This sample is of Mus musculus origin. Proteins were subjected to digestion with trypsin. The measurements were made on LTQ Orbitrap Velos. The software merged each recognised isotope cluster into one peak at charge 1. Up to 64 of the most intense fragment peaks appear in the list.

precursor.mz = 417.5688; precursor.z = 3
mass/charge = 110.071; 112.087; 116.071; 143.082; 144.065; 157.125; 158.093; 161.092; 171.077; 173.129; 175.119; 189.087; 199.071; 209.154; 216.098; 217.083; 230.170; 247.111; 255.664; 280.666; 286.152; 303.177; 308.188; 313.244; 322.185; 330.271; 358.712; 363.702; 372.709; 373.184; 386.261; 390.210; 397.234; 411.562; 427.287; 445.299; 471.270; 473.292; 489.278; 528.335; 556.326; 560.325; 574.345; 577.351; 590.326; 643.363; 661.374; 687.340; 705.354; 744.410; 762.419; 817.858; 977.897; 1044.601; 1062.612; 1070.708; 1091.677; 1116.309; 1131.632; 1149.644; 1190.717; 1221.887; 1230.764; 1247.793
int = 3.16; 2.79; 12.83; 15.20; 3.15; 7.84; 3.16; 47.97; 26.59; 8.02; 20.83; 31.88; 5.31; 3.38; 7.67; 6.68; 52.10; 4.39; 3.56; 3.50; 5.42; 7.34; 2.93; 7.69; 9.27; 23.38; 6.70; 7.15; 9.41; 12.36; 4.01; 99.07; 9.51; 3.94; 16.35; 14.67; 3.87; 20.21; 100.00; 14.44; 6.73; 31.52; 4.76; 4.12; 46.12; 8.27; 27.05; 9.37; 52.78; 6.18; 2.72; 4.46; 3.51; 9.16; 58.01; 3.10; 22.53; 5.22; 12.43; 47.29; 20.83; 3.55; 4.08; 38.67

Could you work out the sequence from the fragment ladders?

Neutral precursor mass: 1249.685 Da, from m/z 417.5688 at charge 3+.

Here is the y series, read from the C-terminus and starting from water plus a proton (19.018):
y1 175.119: +156.101 = R
y2 303.177: +128.058 = Q
y3 390.210: +87.033 = S
y4 489.278: +99.068 = V
y5 590.326: +101.048 = T
y6 705.354: +115.028 = D
y7 1062.612: +357.258 = K(+229.16)
y8 1149.644: +87.032 = S
Spacing between the final y ion and MH+: 101.05 = T

From the N-terminus, the b series, with one proton (1.007) as its origin:
b2 189.087: +188.080 = a gap consistent with G + M, or S + T
b4 661.374: +472.287 = a gap consistent with D + K(+229.16)
b5 762.419: +101.045 = T

Match = TSK(tmt)DTVSQR, mass (calc.) = 1249.683 Da.

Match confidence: very strong
Peaks accounted for: 175.119 y1; 303.177 y2; 390.210 y3; 489.278 y4; 590.326 y5; 705.354 y6; 1062.612 y7; 1149.644 y8; 189.087 b2; 661.374 b4; 762.419 b5; 158.093 y1-NH3; 286.152 y2-NH3; 373.184 y3-NH3; 471.270 y4-H2O; 687.340 y6-H2O; 1044.601 y7-H2O; 1131.632 y8-H2O; 171.077 b2-H2O; 528.335 b3-H2O; 643.363 b4-H2O; 322.185 b4-H2O++; 744.410 b5-H2O; 372.709 b5-H2O++; 161.092 a2; 411.562 parent-H2O+++; 199.071 internal-DT-H2O; 216.098 internal-SQ; 217.083 internal-DT; 427.287 internal-SK(tmt)-H2O; 445.299 internal-SK(tmt); 473.292 internal-K(tmt)D; 556.326 internal-K(tmt)DT-H2O; 560.325 internal-SK(tmt)D; 574.345 internal-K(tmt)DT; 112.087 immonium R-NH3; 230.170 intact tag